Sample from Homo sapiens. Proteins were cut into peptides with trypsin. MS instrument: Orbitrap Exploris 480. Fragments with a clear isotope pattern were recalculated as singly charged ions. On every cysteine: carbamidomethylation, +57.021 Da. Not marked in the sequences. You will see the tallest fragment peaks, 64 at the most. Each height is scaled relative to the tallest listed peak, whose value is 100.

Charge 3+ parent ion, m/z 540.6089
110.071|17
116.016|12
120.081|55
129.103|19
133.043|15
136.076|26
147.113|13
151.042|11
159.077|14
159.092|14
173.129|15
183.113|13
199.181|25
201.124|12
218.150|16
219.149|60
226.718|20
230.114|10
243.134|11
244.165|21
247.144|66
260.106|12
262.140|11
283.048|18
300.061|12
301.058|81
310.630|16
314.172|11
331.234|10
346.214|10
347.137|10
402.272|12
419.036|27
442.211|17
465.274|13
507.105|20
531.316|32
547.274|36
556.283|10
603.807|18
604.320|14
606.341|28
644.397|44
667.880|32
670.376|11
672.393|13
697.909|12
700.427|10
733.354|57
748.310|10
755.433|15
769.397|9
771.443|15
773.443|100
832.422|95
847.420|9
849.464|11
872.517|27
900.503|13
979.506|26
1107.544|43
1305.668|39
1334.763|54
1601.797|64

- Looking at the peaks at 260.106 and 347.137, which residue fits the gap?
  The gap amounts to 87.031; the matching residue is serine (S) at residue mass 87.032.

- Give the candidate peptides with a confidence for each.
  1) VCSICQVEIEALAK - 0.99

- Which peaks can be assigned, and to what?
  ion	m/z
y(1)	147.113
y(2)	218.150
y(3)	331.234
y(4)	402.272
y(5)	531.316
y(6)	644.397
y(7)	773.443
y(8)	872.517
b(2)	260.106
b(3)	347.137
b(6)	748.310
y(1)-H2O	129.103
y(2)-NH3	201.124
y(7)-H2O	755.433
b(4)-H2O	442.211
int. IEA	314.172
imm. C(cam)	133.043

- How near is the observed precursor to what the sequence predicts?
  Theoretical m/z 540.6092; mass error -0.6 ppm.

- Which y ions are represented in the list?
  y1, y2, y3, y4, y5, y6, y7 and y8.

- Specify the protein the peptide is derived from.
  Ubiquitin carboxyl-terminal hydrolase 20 (USP20, Q9Y2K6), residues 779 to 792.

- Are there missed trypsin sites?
  Missed cleavages: none.